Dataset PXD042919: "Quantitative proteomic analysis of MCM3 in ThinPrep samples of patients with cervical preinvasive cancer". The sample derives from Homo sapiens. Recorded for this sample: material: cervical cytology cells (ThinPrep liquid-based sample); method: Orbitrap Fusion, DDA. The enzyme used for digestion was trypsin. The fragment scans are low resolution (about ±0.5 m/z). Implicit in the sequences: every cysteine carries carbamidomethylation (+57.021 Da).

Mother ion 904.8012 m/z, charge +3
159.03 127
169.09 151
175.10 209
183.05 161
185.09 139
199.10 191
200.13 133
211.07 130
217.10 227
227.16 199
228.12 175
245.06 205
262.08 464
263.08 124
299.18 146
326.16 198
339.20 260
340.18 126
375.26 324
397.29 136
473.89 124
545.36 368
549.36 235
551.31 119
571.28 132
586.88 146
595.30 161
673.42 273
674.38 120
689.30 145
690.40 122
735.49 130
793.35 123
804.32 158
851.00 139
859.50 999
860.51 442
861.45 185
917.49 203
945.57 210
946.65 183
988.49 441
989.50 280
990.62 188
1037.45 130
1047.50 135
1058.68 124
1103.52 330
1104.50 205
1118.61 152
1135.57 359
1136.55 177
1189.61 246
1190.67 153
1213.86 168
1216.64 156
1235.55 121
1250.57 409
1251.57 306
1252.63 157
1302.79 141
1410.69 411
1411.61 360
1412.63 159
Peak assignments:
mz,ion
175.10,y1
217.10,a2
227.16,b2-18
245.06,b2
262.08,y2
375.26,y3
397.29,b7(2+)
545.36,y5
595.30,b11(2+)
673.42,y6
674.38,y6 M+1
793.35,b7
859.50,y8
860.51,y8 M+1
988.49,y9
1118.61,b10
1135.57,y10
1136.55,y10 M+1
1189.61,b11
1190.67,b11 M+1
1250.57,y11
1251.57,y11 M+1
1302.79,b12
1410.69,y12
1411.61,y12 M+1
Proposed sequence: E[Methyl]TPLKPIPVEALCDFEGEQGLISR
Chance of being right: 0.80
Alternative assignments: none in contention
Precursor neutral mass: 2711.382 Da